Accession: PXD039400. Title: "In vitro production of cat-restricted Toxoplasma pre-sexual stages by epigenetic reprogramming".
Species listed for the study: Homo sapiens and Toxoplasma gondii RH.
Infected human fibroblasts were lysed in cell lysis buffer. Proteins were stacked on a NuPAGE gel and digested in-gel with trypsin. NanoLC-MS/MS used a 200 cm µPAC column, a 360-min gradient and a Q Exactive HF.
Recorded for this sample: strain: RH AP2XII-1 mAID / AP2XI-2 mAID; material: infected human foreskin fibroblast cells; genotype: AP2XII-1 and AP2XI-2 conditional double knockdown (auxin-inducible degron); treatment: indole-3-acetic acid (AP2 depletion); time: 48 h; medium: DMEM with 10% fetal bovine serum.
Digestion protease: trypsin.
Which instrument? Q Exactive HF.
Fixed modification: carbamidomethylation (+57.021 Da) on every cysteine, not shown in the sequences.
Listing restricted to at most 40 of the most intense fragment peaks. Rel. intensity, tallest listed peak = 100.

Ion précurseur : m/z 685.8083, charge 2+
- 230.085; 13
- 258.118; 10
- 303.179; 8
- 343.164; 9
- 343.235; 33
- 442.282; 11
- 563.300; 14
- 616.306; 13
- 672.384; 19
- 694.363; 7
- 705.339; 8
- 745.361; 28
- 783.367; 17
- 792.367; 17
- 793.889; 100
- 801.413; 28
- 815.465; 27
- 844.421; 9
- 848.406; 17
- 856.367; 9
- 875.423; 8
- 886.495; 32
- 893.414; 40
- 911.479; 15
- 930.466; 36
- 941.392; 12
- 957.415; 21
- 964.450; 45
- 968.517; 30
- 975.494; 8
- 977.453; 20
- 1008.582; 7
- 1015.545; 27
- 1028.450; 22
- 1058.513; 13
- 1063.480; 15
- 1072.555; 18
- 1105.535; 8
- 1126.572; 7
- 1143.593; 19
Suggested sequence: NDLATSGM[+15.9949]FDQR [90%]
Mods: oxidation on M8; Elemental formula: C55H87N17O22S; Calculated monoisotopic mass: 1369.5932 Da; Error: +6.4 ppm; Share of listed intensity explained: 22%; Cleavages seen: 4 of 11; Neutral mass: 1369.602 Da; Order not shown by the fragments: N1-L3, S6-D10, Q11-R12
Peaks accounted for: 303.179 -> y2, 343.164 -> b3, 705.339 -> y6-64, 792.367 -> y7-64, 856.367 -> y7, 893.414 -> y8-64, 957.415 -> y8, 964.450 -> y9-64, 1028.450 -> y9